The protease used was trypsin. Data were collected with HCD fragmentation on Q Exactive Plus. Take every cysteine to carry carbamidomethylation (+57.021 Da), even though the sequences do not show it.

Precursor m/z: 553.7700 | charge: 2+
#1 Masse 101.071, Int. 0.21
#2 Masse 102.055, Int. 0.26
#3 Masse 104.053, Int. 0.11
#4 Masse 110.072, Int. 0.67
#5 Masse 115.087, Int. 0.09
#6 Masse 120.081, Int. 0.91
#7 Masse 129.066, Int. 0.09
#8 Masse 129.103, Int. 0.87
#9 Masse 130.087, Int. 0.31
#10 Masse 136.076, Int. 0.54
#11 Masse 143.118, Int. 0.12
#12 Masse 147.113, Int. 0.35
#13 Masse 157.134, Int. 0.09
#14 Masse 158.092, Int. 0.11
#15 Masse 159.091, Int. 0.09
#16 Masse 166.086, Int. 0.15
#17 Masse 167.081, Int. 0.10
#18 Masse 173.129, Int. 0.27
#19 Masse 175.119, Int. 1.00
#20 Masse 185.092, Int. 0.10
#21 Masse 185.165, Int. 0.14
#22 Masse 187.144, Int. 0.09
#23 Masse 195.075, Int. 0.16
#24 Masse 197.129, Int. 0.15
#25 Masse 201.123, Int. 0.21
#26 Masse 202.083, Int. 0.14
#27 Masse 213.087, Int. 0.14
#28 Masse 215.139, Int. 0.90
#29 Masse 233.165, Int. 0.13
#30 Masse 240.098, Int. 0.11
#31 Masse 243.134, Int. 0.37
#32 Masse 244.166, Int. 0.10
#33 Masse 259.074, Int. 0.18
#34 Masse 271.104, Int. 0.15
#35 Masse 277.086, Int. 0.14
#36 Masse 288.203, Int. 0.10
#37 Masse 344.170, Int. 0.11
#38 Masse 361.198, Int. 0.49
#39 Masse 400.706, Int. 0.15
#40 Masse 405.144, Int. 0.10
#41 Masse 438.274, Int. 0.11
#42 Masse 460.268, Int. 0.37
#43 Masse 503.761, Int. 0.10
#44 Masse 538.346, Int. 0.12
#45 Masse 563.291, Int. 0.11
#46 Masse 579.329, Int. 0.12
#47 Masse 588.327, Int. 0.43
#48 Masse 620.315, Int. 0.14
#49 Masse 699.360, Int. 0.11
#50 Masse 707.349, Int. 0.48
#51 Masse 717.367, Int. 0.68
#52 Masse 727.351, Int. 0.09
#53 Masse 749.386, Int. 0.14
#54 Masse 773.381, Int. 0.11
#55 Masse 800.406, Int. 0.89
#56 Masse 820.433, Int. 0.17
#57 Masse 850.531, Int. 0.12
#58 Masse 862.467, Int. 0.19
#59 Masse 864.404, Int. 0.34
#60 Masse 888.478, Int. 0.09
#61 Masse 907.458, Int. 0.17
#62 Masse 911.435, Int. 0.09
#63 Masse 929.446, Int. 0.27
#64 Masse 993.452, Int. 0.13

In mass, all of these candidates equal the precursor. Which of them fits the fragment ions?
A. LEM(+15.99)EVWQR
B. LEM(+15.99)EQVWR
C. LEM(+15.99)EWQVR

Selected: B, LEM(+15.99)EQVWR. The number of matched b and y ions is 6 for A, 8 for B and 6 for C.

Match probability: 99%
Explained peaks: 175.119 -> y1 | 215.139 -> a2 | 800.406 -> y6-64 | 717.367 -> y5 | 361.198 -> y2 | 588.327 -> y4 | 460.268 -> y3 | 243.134 -> b2 | 864.404 -> y6 | 929.446 -> y7-64 | 102.055 -> imm(E) | 101.071 -> imm(Q) | 993.452 -> y7 | 344.170 -> y2-17 | 699.360 -> y5-18 | 104.053 -> imm(M) | 158.092 -> y1-17 | 405.144 -> M(+15.99)EQ internal | 159.091 -> imm(W)